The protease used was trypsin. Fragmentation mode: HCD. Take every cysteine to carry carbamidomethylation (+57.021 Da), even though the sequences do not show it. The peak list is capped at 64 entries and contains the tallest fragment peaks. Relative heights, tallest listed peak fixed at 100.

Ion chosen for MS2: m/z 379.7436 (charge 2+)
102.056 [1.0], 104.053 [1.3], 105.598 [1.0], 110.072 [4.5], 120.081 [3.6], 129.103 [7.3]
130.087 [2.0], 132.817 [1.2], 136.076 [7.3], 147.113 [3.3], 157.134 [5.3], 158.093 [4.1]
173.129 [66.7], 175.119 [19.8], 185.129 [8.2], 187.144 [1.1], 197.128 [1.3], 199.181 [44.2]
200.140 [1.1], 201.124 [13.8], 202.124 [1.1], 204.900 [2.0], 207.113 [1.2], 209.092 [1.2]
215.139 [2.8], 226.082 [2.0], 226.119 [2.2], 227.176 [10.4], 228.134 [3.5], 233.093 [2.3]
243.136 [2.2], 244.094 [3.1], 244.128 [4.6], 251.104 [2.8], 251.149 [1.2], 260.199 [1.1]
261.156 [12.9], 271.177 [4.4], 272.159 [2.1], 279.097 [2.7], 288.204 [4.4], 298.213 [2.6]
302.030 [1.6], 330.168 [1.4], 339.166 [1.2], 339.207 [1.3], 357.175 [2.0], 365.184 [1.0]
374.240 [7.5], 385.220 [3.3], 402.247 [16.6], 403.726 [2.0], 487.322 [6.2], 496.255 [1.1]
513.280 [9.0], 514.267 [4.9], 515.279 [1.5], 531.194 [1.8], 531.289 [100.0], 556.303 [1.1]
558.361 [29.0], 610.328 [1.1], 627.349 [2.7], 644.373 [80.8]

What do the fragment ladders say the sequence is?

Charge 2+ and m/z 379.7436 put the neutral mass of the precursor at 757.473 Da.

We read the y series from the C-terminus, starting from water plus a proton (19.018):
y1 147.113: +128.095 = K
y2 261.156: +114.043 = N
y3 374.240: +113.084 = L/I
y4 487.322: +113.082 = L/I
y5 558.361: +71.039 = A
Step from the last y ion to MH+: 200.12 = possibly L/I + S, or T + V

In the b series, reading runs from the N-terminus and begins at a proton (1.007):
b2 201.124: +200.117 = possibly L/I + S, or T + V
b3 272.159: +71.035 = A

What the steps support is <200.117>ALLNK; they leave the rest open. Mass does not tell L from I, so L stands for either.

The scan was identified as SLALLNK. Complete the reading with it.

- SL: calculated 200.116, observed 200.117
Peptide mass: 757.470 Da (calculated).

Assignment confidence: 95%
Marked peaks:
129.103  y1-H2O
130.087  y1-NH3
147.113  y1
173.129  a2
201.124  b2
244.128  y2-NH3
261.156  y2
272.159  b3
298.213  int LAL
374.240  y3
487.322  y4
558.361  y5